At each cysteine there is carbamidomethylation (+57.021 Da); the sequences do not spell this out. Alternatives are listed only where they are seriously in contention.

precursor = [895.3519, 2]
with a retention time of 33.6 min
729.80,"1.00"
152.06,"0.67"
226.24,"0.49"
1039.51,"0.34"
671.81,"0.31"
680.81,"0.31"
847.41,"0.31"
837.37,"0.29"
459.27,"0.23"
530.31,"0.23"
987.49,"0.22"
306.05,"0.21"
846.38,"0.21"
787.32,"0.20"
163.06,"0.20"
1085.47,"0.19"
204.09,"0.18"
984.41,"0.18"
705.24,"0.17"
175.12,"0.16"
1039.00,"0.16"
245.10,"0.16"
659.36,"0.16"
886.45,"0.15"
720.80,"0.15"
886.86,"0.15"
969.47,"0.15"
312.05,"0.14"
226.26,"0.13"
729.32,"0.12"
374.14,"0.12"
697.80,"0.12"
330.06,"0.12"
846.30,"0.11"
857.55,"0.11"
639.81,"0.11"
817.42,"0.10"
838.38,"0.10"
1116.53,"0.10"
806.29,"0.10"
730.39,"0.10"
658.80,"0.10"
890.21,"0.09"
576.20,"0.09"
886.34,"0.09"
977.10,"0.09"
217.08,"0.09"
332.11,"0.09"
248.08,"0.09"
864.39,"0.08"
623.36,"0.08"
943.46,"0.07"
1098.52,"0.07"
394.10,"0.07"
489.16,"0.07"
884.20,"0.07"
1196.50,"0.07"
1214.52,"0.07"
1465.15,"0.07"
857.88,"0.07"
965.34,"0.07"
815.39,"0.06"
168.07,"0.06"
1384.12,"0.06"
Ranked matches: {"SEDPM[Oxidation]ETS[Phospho]SAEAGGGIR": "good"}
PTMs: oxidation on M5 and phosphorylation on S8; Elemental formula: C66H109N20O34PS; Precursor error: +1.1 ppm; Matched intensity: 45%; Bonds covered: 11 of 16; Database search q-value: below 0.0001; Protein: Zinc-finger homeodomain protein 1 (ZHD1, Q9FKP8); Protein positions: 175-191; Organism: Arabidopsis thaliana; Observed mass: 1788.689 Da
Ion assignments: {"y1": 175.12, "y5": 459.27, "y6": 530.31, "y7": 659.36, "y8": 730.39, "y9": 817.42, "y10": 984.41, "y11": 1085.47, "y12": 1214.52, "y14^2+": 729.80, "y15^2+": 787.32, "b2": 217.08, "b3": 332.11, "b5": 576.20, "b6": 705.24, "b7": 806.29, "y10-H3PO4": 886.45, "y11-H3PO4": 987.49, "y12-H3PO4": 1116.53, "y12-H2O": 1196.50, "y14-H3PO4^2+": 680.81, "y14-CH4SO^2+": 697.80, "y14-H2O^2+": 720.80, "precursor-H2O^2+": 886.34, "int PM[Oxidation]": 245.10, "int PM[Oxidation]E": 374.14, "int EDPM[Oxidation]": 489.16}

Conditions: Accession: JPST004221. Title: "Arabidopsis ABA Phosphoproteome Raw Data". The sample derives from Arabidopsis thaliana. Sample conditions: strain: Col-0; genotype: wild type; material: shoot; treatment: abscisic acid (ABA); dose: 50 µM; time: 90 min; extract: phosphopeptide enrichment (HAMMOC). Digestion: trypsin. Which instrument and fragmentation? Q Exactive and HCD.